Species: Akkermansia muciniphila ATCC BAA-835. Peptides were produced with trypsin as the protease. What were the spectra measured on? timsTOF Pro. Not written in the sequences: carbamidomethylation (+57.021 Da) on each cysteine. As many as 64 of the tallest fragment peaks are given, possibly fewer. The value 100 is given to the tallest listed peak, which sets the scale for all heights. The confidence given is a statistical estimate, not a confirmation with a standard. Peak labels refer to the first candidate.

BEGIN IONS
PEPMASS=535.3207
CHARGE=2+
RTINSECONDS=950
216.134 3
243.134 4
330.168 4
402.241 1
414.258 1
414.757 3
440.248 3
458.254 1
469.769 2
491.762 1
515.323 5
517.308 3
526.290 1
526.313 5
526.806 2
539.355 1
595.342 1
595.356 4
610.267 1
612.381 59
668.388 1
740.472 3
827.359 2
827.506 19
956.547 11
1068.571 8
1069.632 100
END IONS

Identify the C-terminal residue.
R = arginine.

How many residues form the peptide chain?
It contains 9 residues.

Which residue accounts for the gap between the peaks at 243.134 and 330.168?
The spacing of 87.034 matches serine (S), whose residue mass is 87.032.

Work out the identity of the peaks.
1069.632 precursor, 612.381 y5, 827.506 y7, 956.547 y8, 526.313 precursor-H2O²⁺, 515.323 y4, 330.168 b3, 243.134 b2, 595.356 y5-NH3, 216.134 SK internal, 740.472 y6, 440.248 b4-H2O, 526.806 precursor-NH3²⁺, 469.769 y8-H2O²⁺, 414.258 y7²⁺, 458.254 b4, 402.241 y3, 668.388 b6

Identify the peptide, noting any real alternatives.
- LESKPLINR [almost certain]